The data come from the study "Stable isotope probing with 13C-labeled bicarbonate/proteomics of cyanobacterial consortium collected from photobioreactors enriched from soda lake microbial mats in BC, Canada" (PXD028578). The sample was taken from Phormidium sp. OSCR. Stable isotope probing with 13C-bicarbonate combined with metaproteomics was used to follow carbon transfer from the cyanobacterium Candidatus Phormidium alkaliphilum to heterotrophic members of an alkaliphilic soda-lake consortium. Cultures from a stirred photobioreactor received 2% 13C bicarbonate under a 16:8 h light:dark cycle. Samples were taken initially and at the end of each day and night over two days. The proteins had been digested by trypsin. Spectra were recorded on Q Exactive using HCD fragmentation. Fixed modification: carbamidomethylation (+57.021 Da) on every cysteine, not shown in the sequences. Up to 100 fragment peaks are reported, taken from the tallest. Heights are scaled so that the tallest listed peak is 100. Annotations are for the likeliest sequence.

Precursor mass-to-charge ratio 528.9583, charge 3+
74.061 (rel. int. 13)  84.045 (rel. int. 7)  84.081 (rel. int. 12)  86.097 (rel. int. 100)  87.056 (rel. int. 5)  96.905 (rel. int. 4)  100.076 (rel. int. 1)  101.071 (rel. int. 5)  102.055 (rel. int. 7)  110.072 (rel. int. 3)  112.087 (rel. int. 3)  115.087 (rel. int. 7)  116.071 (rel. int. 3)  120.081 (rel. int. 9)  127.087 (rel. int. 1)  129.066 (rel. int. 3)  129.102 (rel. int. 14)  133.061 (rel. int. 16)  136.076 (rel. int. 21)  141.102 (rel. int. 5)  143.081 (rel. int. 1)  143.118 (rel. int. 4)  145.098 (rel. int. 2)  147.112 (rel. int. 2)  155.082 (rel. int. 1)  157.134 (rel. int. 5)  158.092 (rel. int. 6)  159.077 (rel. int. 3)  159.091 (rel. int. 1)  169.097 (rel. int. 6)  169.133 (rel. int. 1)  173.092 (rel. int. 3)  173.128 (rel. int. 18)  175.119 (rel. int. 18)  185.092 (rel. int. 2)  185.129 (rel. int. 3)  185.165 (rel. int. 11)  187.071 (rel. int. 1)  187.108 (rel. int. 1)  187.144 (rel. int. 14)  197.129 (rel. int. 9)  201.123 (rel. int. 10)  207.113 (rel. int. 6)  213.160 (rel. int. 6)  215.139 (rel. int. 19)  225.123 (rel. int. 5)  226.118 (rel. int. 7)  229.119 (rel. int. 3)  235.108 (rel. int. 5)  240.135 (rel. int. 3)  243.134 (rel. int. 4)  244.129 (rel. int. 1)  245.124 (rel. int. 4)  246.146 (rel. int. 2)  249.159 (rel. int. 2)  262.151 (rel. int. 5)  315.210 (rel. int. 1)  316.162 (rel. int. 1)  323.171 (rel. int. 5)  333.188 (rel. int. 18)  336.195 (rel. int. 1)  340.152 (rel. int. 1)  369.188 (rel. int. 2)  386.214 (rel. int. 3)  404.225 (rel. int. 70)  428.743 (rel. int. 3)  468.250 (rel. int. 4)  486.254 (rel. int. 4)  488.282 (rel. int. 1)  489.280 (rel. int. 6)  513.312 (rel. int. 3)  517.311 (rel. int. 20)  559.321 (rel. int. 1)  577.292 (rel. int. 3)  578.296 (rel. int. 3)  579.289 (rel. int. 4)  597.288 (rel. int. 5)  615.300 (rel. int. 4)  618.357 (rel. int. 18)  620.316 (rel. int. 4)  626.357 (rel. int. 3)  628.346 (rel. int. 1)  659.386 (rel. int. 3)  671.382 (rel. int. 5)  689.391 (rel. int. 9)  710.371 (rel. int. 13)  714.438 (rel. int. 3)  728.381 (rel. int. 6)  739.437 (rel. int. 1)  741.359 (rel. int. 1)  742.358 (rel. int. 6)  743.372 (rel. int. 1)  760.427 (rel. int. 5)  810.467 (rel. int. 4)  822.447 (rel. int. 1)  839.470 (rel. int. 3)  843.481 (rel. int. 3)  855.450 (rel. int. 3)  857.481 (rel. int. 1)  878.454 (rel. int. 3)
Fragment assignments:
| m/z | ion |
|---|---|
| 175.12 | y(1) +R |
| 262.15 | y(2) +S |
| 333.19 | y(3) +A |
| 404.23 | y(4) +A |
| 517.31 | y(5) +I |
| 618.36 | y(6) +T |
| 689.39 | y(7) +A |
| 760.43 | y(8) +A |
| 857.48 | y(9) +P |
| 243.13 | b(2) +EI |
| 486.25 | b(4) +DK |
| 615.30 | b(5) +E |
| 728.38 | b(6) +L |
| 158.09 | y(1)-NH3 |
| 245.12 | y(2)-NH3 |
| 316.16 | y(3)-NH3 |
| 386.21 | y(4)-H2O |
| 671.38 | y(7)-H2O |
| 336.20 | y(7)-H2O++ |
| 839.47 | y(9)-H2O |
| 225.12 | b(2)-H2O |
| 340.15 | b(3)-H2O |
| 468.25 | b(4)-H2O |
| 597.29 | b(5)-H2O |
| 710.37 | b(6)-H2O |
| 878.45 | b(8)-H2O |
| 102.06 | a(1) |
| 215.14 | a(2) |
| 115.09 | AA-CO internal |
| 141.10 | PA-CO internal |
| 143.08 | AA internal |
| 145.10 | AT-CO internal |
| 155.08 | AT-H2O internal |
| 157.13 | IA-CO internal |
| 159.08 | AS internal |
| 169.10 | PA internal |
| 173.09 | AT internal |
| 185.13 | IA internal |
| 201.12 | ID-CO internal |
| 229.12 | ID internal |
| 240.14 | PAA internal |
| 244.13 | DK internal |
| 74.06 | imm. T |
| 84.05 | imm. E-H2O |
| 84.08 | imm. K-NH3 |
| 86.10 | imm. L/I |
| 112.09 | imm. R-NH3 |
Rank 1: EIDKELPAATIAASR
Confidence in the match: near certain, 99%
Mods: none | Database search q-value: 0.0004 | Precursor neutral mass: 1583.853 Da